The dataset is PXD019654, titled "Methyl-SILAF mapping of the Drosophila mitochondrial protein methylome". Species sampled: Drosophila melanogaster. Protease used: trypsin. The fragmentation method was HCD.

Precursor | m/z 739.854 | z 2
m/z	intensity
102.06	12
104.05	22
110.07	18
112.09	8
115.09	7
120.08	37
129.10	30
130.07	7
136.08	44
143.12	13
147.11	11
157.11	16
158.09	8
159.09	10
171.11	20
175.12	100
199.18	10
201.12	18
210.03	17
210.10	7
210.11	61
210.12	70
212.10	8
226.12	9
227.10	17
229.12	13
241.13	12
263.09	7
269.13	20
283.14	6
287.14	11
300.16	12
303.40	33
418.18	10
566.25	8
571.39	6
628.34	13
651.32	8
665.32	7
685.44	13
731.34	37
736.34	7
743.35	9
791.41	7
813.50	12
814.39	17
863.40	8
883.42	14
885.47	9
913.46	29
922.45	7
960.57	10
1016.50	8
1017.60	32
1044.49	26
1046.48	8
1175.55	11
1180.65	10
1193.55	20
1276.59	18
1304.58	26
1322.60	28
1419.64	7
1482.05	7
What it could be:
1. REFYFAVMMER (99%)
Mods: none | Formula: C67H99N17O17S2 | Calculated mass: 1477.6846 Da | Explained intensity: 54% | Bond coverage: 10 of 10 | Observed mass: 1477.693 Da | Order taken from the database: none
Fragment matches:
  102.06 Imm-E
  104.05 Imm-M
  112.09 Imm-R-NH3
  120.08 Imm-F
  136.08 Imm-Y
  143.12 internal AV-CO
  157.11 y1-H2O
  158.09 y1-NH3
  171.11 internal AV
  175.12 y1
  263.09 internal MM
  269.13 b2-NH3
  287.14 y2-NH3
  418.18 y3-NH3
  566.25 y4
  665.32 y5
  731.34 precursor-NH3++
  736.34 y6
  743.35 b5
  814.39 b6
  883.42 y7
  885.47 a7
  913.46 b7
  1016.50 a8
  1044.49 b8
  1046.48 y8
  1175.55 b9
  1193.55 y9
  1276.59 a10
  1304.58 b10
  1322.60 y10